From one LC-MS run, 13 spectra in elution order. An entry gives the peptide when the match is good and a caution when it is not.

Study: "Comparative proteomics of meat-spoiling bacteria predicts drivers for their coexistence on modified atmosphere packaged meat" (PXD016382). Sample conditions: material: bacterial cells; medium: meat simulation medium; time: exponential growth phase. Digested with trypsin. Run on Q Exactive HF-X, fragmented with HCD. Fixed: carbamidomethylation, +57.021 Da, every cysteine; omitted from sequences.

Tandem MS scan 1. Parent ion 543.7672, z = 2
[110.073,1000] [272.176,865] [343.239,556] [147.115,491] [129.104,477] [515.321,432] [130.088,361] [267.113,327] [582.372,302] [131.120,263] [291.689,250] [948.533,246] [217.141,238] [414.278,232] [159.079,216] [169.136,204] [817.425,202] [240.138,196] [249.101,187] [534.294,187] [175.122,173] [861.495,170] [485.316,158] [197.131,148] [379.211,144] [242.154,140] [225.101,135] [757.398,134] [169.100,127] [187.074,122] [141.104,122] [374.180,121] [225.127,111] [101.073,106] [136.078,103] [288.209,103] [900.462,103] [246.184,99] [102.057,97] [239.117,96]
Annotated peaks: 147.115 y1 | 900.462 y7 | 187.074 b2 | 130.088 y1-NH3 | 239.117 y4-NH3++ | 159.079 a2 | 136.078 imm. Y
Proposed sequence: DADYKEAFK 0.90
Chemical formula: C49H71N11O17 | Calculated monoisotopic mass: 1085.5029 Da | Taxon: Carnobacterium divergens | Residues whose order the peaks leave open: D1-A2, D3-F8

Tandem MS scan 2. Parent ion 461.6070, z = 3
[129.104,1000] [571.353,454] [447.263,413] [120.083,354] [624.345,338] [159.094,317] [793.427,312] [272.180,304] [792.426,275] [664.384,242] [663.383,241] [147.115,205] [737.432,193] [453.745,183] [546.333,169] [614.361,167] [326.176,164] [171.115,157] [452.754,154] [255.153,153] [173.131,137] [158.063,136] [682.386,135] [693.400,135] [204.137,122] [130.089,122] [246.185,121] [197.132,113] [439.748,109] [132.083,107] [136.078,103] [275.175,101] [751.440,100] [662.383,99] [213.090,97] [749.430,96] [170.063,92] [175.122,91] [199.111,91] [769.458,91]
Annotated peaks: 147.115 y1 | 246.185 y2 | 571.353 y5 | 769.458 y7 | 614.361 b6 | 129.104 y1-H2O | 130.089 y1-NH3 | 751.440 y7-H2O | 447.263 y9-H2O++ | 693.400 b7-H2O | 326.176 PVE internal
Proposed sequence: IKETAAPTPVEVK 0.90
Chemical formula: C62H107N15O20 | Calculated monoisotopic mass: 1381.7817 Da | Taxon: Carnobacterium divergens | Residues whose order the peaks leave open: I1-A6, P7-T8, P9-E11

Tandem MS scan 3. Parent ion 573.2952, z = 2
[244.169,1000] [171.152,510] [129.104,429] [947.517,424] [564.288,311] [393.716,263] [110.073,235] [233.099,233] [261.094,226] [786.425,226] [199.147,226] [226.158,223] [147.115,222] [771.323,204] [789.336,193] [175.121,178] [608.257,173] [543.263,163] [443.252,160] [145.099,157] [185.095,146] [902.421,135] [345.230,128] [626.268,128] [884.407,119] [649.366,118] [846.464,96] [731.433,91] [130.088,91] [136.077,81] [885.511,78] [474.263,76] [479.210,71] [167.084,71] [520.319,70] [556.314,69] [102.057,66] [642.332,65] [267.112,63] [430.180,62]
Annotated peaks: 147.115 y1 | 244.169 y2 | 520.319 y4 | 649.366 y5 | 786.425 y6 | 393.716 y6++ | 443.252 y7++ | 261.094 b2 | 626.268 b5 | 789.336 b6 | 902.421 b7 | 129.104 y1-H2O | 130.088 y1-NH3 | 226.158 y2-H2O | 479.210 b4-H2O | 608.257 b5-H2O | 771.323 b6-H2O | 884.407 b7-H2O | 102.057 a1 | 233.099 a2 | 564.288 p-H2O++ | 267.112 HE internal | 430.180 HEY internal | 543.263 HEYL internal | 110.073 imm. H | 136.077 imm. Y
Proposed sequence: EMVHEYLPK 0.99
Chemical formula: C52H80N12O15S | Calculated monoisotopic mass: 1144.5587 Da | Residues whose order the peaks leave open: E1-M2

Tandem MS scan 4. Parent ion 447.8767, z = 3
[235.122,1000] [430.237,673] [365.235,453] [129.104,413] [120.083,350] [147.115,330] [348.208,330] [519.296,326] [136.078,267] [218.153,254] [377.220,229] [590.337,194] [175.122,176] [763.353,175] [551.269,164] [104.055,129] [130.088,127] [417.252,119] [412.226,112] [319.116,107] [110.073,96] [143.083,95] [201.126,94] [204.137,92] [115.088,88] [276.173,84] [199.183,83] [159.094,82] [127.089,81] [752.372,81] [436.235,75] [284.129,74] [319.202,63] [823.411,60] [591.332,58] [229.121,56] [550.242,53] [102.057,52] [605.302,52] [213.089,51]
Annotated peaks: 147.115 y1 | 551.269 y4 | 130.088 y1-NH3 | 276.173 y2-H2O | 104.055 imm. M | 120.083 imm. F | 159.094 imm. W
Proposed sequence: VWDDM[Oxidation]KPCFK 0.60

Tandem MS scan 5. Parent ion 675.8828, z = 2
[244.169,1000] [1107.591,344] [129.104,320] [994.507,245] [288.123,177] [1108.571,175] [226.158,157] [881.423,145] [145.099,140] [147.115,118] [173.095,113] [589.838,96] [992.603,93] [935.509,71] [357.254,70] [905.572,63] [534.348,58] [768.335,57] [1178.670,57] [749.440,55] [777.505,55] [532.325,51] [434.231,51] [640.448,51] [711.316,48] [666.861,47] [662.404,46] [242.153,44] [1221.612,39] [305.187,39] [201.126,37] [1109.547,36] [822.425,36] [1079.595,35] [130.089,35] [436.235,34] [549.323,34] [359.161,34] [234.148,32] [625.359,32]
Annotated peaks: 147.115 y1 | 244.169 y2 | 357.254 y3 | 640.448 y6 | 777.505 y7 | 905.572 y9 | 992.603 y10 | 532.325 y11++ | 1178.670 y12 | 589.838 y12++ | 625.359 y13++ | 173.095 b2 | 288.123 b3 | 359.161 b4 | 711.316 b8 | 768.335 b9 | 881.423 b10 | 994.507 b11 | 1107.591 b12 | 129.104 y1-H2O | 130.089 y1-NH3 | 226.158 y2-H2O | 145.099 a2 | 1079.595 a12
Proposed sequence: TADASGAHGIIIPK 0.99
Chemical formula: C59H99N17O19 | Calculated monoisotopic mass: 1349.7303 Da | Residues whose order the peaks leave open: G6-A7

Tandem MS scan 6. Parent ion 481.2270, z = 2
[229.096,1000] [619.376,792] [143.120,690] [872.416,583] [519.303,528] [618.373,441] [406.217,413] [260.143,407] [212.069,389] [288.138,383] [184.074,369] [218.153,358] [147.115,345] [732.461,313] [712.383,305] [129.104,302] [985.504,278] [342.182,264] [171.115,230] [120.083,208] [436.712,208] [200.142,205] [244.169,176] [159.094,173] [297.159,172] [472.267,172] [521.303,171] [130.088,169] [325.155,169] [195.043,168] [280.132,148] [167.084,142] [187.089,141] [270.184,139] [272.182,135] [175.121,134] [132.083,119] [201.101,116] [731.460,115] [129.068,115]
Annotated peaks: 147.115 y1 | 130.088 y1-NH3 | 120.083 imm. F
Proposed sequence: EM[Oxidation]FDYLK 0.60

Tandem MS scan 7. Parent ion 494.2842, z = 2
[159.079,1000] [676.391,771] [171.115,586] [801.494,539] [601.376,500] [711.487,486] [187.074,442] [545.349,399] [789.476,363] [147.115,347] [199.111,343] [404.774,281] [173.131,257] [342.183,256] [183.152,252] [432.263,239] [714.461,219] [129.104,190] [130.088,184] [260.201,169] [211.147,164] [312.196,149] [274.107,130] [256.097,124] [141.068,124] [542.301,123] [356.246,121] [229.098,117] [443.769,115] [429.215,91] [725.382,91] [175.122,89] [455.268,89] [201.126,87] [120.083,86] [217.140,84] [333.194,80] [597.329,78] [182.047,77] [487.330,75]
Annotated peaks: 147.115 y1 | 260.201 y2 | 487.330 y4 | 601.376 y5 | 714.461 y6 | 801.494 y7 | 187.074 b2 | 274.107 b3 | 129.104 y1-H2O | 130.088 y1-NH3 | 256.097 b3-H2O | 159.079 a2 | 342.183 INN internal | 429.215 SINN internal | 455.268 INNI internal
Proposed sequence: DASINNIIK 0.99
Chemical formula: C42H74N12O15 | Calculated monoisotopic mass: 986.5397 Da | Residues whose order the peaks leave open: D1-A2, N6-I7

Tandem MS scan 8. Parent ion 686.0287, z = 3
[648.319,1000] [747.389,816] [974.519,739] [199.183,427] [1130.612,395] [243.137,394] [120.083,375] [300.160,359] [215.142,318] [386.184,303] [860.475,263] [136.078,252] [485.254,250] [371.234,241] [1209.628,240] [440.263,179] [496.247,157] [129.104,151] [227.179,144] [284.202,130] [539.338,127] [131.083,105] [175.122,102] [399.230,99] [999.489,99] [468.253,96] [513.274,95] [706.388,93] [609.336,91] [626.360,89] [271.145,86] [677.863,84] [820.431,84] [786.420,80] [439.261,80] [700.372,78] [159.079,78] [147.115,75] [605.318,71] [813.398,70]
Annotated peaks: 147.115 y1 | 999.489 y9 | 1209.628 y11 | 605.318 y11++ | 227.179 b2 | 284.202 b3 | 129.104 y1-H2O | 199.183 a2
Proposed sequence: IIGLM[Oxidation]TMAPIDADEATIHK 0.50 / IIGLMTM[Oxidation]APIDADEATIHK 0.40
Too few site-determining ions to place the modification firmly.
Taxon: Carnobacterium divergens

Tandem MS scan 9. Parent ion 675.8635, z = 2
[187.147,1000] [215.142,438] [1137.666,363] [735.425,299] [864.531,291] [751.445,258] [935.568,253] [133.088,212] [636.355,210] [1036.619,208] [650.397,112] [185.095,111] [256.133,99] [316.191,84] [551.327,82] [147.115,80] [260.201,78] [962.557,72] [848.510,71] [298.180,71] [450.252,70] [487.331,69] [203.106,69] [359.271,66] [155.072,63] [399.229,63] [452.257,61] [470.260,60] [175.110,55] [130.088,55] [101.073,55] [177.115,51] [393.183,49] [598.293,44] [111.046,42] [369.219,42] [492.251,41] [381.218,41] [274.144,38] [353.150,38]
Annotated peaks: 450.252 y4 | 636.355 y6 | 735.425 y7 | 848.510 y8 | 962.557 y9 | 598.293 b6-H2O
Proposed sequence: EGTTNIVSVFAGR 0.90
Chemical formula: C58H95N17O20 | Calculated monoisotopic mass: 1349.6939 Da | Residues whose order the peaks leave open: E1-T4, S8-V9, F10-R13
Likely interfering peptide: TLTTALTYQVLK/2 at m/z 676.41, with 147.115 y1 | 215.142 b2 | 260.201 y2 | 316.191 b3 | 359.271 y3 | 487.331 y4 | 650.397 y5 | 751.445 y6 | 864.531 y7 | 935.568 y8 | 1036.619 y9 | 1137.666 y10

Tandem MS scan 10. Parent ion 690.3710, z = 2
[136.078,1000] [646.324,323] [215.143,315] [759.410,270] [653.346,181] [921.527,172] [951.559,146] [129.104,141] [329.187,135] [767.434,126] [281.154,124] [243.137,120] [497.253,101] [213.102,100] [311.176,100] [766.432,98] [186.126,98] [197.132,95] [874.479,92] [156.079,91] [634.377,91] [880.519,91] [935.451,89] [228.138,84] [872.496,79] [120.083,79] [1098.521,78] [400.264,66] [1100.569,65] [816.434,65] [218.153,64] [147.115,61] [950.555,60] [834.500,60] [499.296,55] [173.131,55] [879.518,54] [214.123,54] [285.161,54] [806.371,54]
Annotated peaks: 634.377 y5 | 834.500 y7 | 921.527 y8 | 120.083 imm. F
Proposed sequence: EESISSIFVVNR 0.90
Chemical formula: C60H98N16O21 | Calculated monoisotopic mass: 1378.7092 Da | Residues whose order the peaks leave open: E1-I4, S6-I7, F8-R12

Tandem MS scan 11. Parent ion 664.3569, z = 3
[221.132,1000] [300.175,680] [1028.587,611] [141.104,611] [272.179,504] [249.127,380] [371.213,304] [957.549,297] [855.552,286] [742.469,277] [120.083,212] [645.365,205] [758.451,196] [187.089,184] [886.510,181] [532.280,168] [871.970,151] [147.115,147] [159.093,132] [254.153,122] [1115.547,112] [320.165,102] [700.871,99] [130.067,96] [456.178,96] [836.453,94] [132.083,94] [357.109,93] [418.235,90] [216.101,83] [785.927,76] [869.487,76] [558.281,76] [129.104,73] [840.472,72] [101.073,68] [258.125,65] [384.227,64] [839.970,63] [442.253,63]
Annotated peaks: 147.115 y1 | 700.871 y14++ | 785.927 y16++ | 836.453 y17++ | 871.970 y18++ | 249.127 b2 | 320.165 b3 | 129.104 y1-H2O | 839.970 y18-CH4SO++ | 221.132 a2 | 120.083 imm. F | 840.472 y18-CH4SO++ iso1
Proposed sequence: TFATGIAGISHAADSLM[Oxidation]AIK 0.90
Chemical formula: C87H143N23O28S | Calculated monoisotopic mass: 1990.0194 Da | Residues whose order the peaks leave open: T1-F2, G5-I6, A7-I19
Likely interfering peptide: LWAAQLINAAEK/2 at m/z 664.38, with 300.175 b2 | 371.213 b3 | 418.235 y4 | 442.253 b4 | 532.280 y5 | 645.365 y6 | 758.451 y7 | 886.510 y8 | 957.549 y9 | 1028.587 y10

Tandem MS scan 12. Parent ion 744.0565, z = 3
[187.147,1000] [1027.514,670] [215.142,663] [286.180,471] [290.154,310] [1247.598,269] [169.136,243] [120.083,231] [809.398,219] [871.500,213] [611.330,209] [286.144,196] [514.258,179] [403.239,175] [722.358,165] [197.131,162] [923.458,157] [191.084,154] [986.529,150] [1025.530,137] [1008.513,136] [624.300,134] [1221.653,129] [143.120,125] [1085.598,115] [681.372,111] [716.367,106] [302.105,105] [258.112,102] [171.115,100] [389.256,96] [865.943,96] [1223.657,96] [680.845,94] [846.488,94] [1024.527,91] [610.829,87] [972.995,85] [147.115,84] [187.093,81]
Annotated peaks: 389.256 y3 | 722.358 y6 | 1027.514 y9 | 514.258 y9++ | 1247.598 y11 | 624.300 y11++ | 680.845 y12++ | 716.367 y13++ | 809.398 y15++ | 865.943 y16++ | 923.458 y17++ | 972.995 y18++ | 1008.513 y19++ | 215.142 b2 | 286.180 b3 | 197.131 b2-H2O | 187.147 a2 | 143.120 AV-CO internal | 171.115 AV internal | 258.112 GEA internal | 286.144 AVD internal
Proposed sequence: TLAVDLGEALGYPAHMSDLTR 0.99
Chemical formula: C97H156N26O32S | Calculated monoisotopic mass: 2229.1100 Da | Residues whose order the peaks leave open: T1-L2, G7-E8, G11-Y12, P13-H15, M16-D18, L19-R21

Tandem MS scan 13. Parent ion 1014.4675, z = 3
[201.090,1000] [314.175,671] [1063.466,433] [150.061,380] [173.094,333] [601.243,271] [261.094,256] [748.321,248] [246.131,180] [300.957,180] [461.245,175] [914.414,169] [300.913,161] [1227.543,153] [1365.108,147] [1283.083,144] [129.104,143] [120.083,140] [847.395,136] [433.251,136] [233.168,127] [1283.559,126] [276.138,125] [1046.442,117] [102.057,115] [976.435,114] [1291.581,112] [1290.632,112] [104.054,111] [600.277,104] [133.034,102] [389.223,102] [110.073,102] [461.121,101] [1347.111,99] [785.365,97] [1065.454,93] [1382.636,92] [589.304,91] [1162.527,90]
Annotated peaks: 150.061 y1 | 601.243 y5 | 748.321 y6 | 847.395 y7 | 976.435 y8 | 1063.466 y9 | 1162.527 y10 | 201.090 b2 | 314.175 b3 | 461.245 b4 | 589.304 b5 | 261.094 y2-H2O | 1046.442 y9-NH3 | 173.094 a2 | 433.251 a4 | 276.138 FQ internal | 389.223 LFQ internal | 461.121 DDDD internal | 102.057 imm. E | 104.054 imm. M | 110.073 imm. H | 120.083 imm. F
Proposed sequence: AELFQTMLDKLEDDDDVSEVFHNAEM 0.90
Chemical formula: C130H197N31O49S2 | Calculated monoisotopic mass: 3040.3318 Da | Residues whose order the peaks leave open: A1-E2, T6-D16, H22-E25